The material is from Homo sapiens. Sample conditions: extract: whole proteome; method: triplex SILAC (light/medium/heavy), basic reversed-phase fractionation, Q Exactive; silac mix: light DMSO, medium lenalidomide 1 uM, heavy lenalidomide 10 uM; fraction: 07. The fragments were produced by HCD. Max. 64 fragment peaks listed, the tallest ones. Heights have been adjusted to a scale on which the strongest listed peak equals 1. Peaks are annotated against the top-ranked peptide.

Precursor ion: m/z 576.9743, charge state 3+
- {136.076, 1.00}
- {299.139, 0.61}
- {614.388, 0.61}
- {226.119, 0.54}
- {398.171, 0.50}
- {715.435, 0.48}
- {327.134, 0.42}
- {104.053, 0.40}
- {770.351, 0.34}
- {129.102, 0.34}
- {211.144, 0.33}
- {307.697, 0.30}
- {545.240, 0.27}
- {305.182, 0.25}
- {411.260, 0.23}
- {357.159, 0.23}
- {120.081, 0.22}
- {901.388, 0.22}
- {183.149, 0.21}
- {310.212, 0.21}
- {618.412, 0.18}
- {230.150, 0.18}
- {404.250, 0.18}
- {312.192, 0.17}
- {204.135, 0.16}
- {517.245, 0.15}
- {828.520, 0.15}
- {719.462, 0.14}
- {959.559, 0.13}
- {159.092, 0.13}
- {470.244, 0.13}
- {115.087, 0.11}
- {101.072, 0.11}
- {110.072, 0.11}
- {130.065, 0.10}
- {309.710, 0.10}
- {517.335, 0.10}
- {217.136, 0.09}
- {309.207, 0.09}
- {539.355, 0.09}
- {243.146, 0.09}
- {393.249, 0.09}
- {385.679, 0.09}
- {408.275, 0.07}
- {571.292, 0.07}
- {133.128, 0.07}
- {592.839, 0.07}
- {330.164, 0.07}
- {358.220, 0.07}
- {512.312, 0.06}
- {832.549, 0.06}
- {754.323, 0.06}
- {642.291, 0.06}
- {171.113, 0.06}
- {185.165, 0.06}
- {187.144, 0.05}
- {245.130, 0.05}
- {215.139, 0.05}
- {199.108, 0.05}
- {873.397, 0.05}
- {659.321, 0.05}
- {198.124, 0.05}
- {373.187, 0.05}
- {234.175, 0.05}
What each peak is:
- imm Q, 101.072
- imm M, 104.053
- imm F, 120.081
- imm Y, 136.076
- TP-CO internal, 171.113
- PL-CO internal, 183.149
- IT-CO internal, 187.144
- PQ-CO internal, 198.124
- TP internal, 199.108
- y(2), 204.135
- PL internal, 211.144
- IT internal, 215.139
- PQ internal, 226.119
- TK internal, 230.150
- FP internal, 245.130
- a(2), 299.139
- y(3), 305.182
- y(6)++, 307.697
- PLV internal, 310.212
- ITP internal, 312.192
- b(2), 327.134
- PQM internal, 357.159
- y(7)++, 358.220
- FPQ internal, 373.187
- b(3), 398.171
- y(4), 404.250
- TPLV internal, 411.260
- PQMI internal, 470.244
- a(4), 517.245
- y(5), 517.335
- PLVTK internal, 539.355
- b(4), 545.240
- precursor-NH3+++, 571.292
- y(11)++, 592.839
- y(6), 614.388
- b(5), 642.291
- y(7), 715.435
- b(6), 770.351
- y(8), 828.520
- a(7), 873.397
- b(7), 901.388
- y(9), 959.559
Interpretation: YYAFPQMITPLVTKG, probability 99%
Modified residues: none | Molecular formula: C83H125N17O21S | Matched intensity: 81% | Bonds covered: 12 of 14 | Organism: Homo sapiens | Stretches of unproven order: K14-G15